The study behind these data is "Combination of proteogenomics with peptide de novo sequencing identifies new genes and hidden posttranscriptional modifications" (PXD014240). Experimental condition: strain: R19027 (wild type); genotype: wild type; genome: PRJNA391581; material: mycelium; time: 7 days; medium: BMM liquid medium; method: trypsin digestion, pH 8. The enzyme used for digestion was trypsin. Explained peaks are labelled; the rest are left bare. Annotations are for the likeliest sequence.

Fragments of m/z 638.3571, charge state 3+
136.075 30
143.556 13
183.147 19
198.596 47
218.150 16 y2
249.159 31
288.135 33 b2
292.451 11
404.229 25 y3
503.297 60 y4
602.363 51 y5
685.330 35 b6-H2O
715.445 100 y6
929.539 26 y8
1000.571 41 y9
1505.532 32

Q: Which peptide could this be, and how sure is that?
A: TWITNSPIADVLVVWAK [almost certain]

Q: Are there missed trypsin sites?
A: No, none.